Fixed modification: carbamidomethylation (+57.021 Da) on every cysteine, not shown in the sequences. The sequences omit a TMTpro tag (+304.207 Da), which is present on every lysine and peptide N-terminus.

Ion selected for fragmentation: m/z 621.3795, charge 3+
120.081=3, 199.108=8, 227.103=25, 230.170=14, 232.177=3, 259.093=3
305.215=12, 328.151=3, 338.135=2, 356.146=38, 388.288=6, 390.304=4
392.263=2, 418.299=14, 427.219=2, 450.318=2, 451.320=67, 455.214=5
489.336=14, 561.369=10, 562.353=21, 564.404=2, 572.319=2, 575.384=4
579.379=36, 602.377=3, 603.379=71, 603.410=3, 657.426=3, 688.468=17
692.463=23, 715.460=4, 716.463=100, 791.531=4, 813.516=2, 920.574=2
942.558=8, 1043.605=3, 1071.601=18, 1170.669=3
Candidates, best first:
#1 LANLPEEVIQK (99%)
Formula: C72[13C]14H146N16[15N]4O24
Monoisotopic mass: 1861.1170 Da
Bonds covered: 10 of 10
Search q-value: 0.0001
Protein's organism: Mus musculus
Observed mass: 1861.117 Da
Matched peaks:
- b4, 716.463
- b3, 603.379
- y1, 451.320
- PEE internal, 356.146
- y2, 579.379
- PE internal, 227.103
- y3, 692.463
- y2-NH3, 562.353
- b7, 1071.601
- a4, 688.468
- b1, 418.299
- b2, 489.336
- cleaved tag, 305.215
- y2-H2O, 561.369
- b6, 942.558
- PE-CO internal, 199.108
- PEEV internal, 455.214
- y4, 791.531
- a3, 575.384
- a1, 390.304
- b8, 1170.669
- EE internal, 259.093
- a7, 1043.605
- b5, 813.516
- PEE-H2O internal, 338.135
- y5, 920.574

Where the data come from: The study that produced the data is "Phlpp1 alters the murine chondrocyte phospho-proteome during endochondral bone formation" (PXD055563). Sample from Mus musculus. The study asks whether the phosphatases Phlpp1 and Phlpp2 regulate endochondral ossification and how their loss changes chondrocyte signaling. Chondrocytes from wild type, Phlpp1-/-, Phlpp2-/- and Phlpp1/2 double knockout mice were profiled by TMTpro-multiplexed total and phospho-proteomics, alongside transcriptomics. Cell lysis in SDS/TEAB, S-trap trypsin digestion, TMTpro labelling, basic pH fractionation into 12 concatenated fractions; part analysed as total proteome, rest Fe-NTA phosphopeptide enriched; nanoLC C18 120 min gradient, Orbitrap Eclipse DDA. Conditions of this sample: material: chondrocytes; extract: total protein (unenriched); fraction: 07. The protein sample was treated with trypsin for digestion.